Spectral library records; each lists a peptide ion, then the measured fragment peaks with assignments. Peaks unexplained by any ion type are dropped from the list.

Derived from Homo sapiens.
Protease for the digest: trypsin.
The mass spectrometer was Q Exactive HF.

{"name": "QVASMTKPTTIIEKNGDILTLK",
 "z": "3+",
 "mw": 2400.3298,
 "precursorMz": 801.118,
 "ms2": [[129.10, 100, "y1-H2O"], [200.14, 90, "a2"], [795.43, 41, "p-NH3³⁺"], [828.48, 39, "y15²⁺"], [1001.59, 39, "y9"], [228.13, 23, "b2"], [230.15, 23, "internal-TK"], [873.50, 21, "y8"], [147.11, 20, "y1"], [369.17, 19, "b4-NH3"], [587.41, 16, "y5"], [130.09, 15, "y1-NH3"], [1243.71, 15, "y11"], [1130.64, 14, "y10"], [210.12, 14, "b2-H2O"], [361.24, 14, "y3"], [759.45, 14, "y7"], [819.97, 14, "y15-NH3²⁺"], [299.17, 14, "b3"], [1087.59, 13, "y20²⁺"], [943.04, 13, "y17²⁺"], [282.14, 12, "b3-NH3"], [260.20, 10, "y2"]]}
How sure: near certain, 99%

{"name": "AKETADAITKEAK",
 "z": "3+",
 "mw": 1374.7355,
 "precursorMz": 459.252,
 "ms2": [[129.10, 100, "y1-H2O"], [576.34, 27, "y5"], [329.18, 12, "b3"], [200.14, 11, "b2"], [218.15, 11, "y2"], [147.11, 10, "y1"], [875.47, 8, "y8"], [616.29, 8, "b6"], [475.29, 7, "y4"], [347.19, 7, "y3"], [130.09, 7, "y1-NH3"], [380.73, 6, "y7²⁺"], [689.42, 6, "y6"], [687.33, 6, "b7"], [359.19, 6, "internal-KET"], [430.23, 5, "b4"], [760.45, 5, "y7"], [473.76, 4, "y9²⁺"], [579.80, 4, "b11²⁺"], [183.11, 3, "b2-NH3"], [438.24, 2, "y8²⁺"], [102.06, 2, "imm E"], [946.52, 2, "y9"], [524.29, 2, "y10²⁺"], [558.32, 2, "y5-H2O"], [311.17, 2, "b3-H2O"], [501.26, 2, "b5"], [288.12, 2, "internal-TAD"], [800.41, 2, "b8"], [288.67, 2, "y5²⁺"], [483.26, 1, "b5-H2O"], [598.28, 1, "b6-H2O"], [588.80, 1, "y11²⁺"]]}
How sure: near certain, 99%